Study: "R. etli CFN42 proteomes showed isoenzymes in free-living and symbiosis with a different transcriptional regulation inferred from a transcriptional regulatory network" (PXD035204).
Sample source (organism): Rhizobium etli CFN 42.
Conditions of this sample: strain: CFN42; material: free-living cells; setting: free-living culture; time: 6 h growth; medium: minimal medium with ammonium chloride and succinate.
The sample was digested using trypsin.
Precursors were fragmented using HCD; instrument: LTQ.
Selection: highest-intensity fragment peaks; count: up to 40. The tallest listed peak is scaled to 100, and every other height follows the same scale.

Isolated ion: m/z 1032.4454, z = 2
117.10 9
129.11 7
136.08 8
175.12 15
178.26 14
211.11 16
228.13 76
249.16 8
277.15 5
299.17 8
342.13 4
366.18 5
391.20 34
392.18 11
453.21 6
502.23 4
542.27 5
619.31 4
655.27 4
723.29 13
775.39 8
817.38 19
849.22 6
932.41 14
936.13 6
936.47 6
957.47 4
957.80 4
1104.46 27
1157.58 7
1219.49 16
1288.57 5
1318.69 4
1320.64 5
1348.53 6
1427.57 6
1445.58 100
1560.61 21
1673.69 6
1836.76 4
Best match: VQYLDPEDGDDSTSGYFR (secure, 99%)
PTMs: none; Chemical formula: C89H126N22O35; Monoisotopic mass: 2062.8756 Da; Mass error: +0.3 ppm; Share of listed intensity explained: 79%; Bond coverage: 11 of 17; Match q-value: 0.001; Source protein: Porin (ropAch1, Q2KAI4); Organism: Rhizobium etli; Observed mass: 2062.876 Da; Residues the ladder does not order: V1-Q2, G9-D10, S12-S14, G15-F17
Peak labels:
175.12 y1
542.27 y4
817.38 y7
932.41 y8
1104.46 y10
1219.49 y11
1348.53 y12
1445.58 y13
723.29 y13++
1560.61 y14
1673.69 y15
1836.76 y16
228.13 b2
391.20 b3
619.31 b5
1427.57 y13-H2O
211.11 b2-NH3
249.16 internal-YL-CO
277.15 internal-YL
342.13 internal-DPE
392.18 internal-YLD
136.08 Y immonium